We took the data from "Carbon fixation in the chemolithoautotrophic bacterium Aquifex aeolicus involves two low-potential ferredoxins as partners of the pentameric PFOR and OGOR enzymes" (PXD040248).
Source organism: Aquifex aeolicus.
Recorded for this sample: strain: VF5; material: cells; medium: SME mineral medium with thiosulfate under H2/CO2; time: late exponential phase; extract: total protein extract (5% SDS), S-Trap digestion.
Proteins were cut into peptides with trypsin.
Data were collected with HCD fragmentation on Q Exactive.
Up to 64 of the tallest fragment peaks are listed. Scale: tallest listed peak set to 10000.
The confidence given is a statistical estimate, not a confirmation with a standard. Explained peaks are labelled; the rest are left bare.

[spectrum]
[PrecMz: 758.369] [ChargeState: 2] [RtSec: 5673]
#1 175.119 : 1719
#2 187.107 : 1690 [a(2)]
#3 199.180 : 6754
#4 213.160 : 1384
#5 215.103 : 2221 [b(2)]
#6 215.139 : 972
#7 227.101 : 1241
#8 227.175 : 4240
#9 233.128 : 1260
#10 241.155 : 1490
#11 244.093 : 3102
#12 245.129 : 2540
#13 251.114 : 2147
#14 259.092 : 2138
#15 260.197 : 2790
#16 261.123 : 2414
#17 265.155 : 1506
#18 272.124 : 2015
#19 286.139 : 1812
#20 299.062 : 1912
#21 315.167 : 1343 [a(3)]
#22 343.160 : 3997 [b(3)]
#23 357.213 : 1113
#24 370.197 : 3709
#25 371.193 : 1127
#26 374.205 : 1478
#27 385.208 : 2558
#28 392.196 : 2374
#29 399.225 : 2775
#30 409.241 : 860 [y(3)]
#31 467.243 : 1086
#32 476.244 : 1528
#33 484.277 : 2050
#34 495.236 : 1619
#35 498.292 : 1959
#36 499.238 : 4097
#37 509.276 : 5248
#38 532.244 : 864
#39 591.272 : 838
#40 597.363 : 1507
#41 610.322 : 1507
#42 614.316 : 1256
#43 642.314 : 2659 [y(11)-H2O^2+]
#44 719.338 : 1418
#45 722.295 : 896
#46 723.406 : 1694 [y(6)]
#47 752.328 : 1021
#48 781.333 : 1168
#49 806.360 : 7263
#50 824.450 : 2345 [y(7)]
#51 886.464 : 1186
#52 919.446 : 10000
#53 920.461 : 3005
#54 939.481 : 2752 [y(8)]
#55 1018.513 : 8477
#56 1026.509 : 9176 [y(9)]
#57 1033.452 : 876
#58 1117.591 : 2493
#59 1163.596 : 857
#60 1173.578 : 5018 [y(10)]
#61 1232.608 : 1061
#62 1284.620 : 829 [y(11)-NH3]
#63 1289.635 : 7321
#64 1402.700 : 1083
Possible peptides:
1. VDQFSDTSLNYVK 99%
Molecular formula: C67H102N16O24 | Cleavages seen: 7 of 12 | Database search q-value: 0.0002 | Order not shown by the fragments: V1-D2, S8-N10, Y11-K13
Another precursor seems to contribute: ILGDVVISQDTAER (2+), giving 175.119: y(1), 227.175: b(2), 399.225: b(4), 476.244: y(4), 498.292: b(5), 591.272: y(5), 597.363: b(6), 806.360: y(7), 919.446: y(8), 1018.513: y(9), 1117.591: y(10), 1232.608: y(11), 1289.635: y(12)